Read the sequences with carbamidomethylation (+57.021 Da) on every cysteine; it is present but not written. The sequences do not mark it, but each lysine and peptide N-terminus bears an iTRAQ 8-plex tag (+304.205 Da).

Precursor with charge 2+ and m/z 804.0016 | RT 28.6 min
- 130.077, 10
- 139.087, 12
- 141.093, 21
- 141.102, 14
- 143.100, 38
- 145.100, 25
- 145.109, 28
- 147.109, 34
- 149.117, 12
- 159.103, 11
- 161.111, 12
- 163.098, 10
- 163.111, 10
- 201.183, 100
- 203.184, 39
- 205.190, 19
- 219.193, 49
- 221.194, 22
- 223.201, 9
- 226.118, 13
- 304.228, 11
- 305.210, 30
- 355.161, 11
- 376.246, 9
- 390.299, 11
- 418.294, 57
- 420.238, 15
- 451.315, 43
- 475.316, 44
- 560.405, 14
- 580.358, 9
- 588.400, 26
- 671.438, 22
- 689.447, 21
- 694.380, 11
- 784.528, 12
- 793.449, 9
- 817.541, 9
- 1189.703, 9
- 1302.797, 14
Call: LGITLPQEK (near certain)
Molecular formula: C59[13C]14H127N17[15N]2O20 | Backbone bonds with an ion: 6 of 8 | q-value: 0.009 | From protein: DNA-directed RNA polymerase subunit alpha (rpoA, B0JY38) | Protein positions: 303-311 | Species: Microcystis aeruginosa
Peak assignments: cleaved tag = 305.210 | internal PQE = 355.161 | a1 = 390.299 | b1 = 418.294 | y1 = 451.315 | b2 = 475.316 | a3 = 560.405 | y2 = 580.358 | b3 = 588.400 | b4-18 = 671.438 | b4 = 689.447 | y8 = 1189.703

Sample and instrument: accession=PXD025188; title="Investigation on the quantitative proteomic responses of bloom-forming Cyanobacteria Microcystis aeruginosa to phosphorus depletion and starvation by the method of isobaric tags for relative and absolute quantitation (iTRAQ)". Species: Microcystis aeruginosa. Sample details: strain: FACHB-905; material: cells; medium: BG-11 with varied phosphorus; time: 7 days; mixed conditions: phosphorus 5.4 mg/L (2 replicates), 0.054 mg/L (3 replicates), 0 mg/L (3 replicates); fraction: SCX fraction 6. The protease here was trypsin. MS/MS on Q Exactive HF, fragmentation by HCD.